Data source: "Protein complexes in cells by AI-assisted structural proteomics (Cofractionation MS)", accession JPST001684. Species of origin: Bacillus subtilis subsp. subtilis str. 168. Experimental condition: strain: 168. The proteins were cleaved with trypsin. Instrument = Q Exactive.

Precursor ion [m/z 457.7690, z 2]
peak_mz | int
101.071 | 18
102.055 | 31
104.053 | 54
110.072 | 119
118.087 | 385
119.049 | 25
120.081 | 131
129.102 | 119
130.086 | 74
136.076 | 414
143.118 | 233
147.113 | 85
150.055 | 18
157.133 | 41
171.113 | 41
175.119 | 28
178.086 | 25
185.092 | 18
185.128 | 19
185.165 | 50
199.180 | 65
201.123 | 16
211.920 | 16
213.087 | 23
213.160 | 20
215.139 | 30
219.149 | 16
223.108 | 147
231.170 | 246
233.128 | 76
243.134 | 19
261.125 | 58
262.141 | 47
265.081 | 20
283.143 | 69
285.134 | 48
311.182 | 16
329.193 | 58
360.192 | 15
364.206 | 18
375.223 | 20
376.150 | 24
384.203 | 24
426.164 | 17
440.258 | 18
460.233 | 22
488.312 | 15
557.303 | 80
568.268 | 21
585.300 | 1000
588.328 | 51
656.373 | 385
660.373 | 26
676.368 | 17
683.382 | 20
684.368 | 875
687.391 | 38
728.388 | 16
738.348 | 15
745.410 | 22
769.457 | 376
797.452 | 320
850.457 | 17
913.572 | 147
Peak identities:
m/z 118.087: y1
m/z 231.170: y2
m/z 588.328: y5
m/z 585.300: b5
m/z 684.368: b6
m/z 797.452: b7
m/z 213.160: y2-H2O
m/z 568.268: b5-NH3
m/z 557.303: a5
m/z 656.373: a6
m/z 769.457: a7
m/z 143.118: int. IG-CO
m/z 171.113: int. IG
m/z 102.055: imm E
Top hit: RIGEEVLV
ID confidence: 95%
Theoretical neutral mass: 913.5233 Da
Error: +0.2 ppm
Bond coverage: 4 of 7
Residues the ladder does not order: R1-G3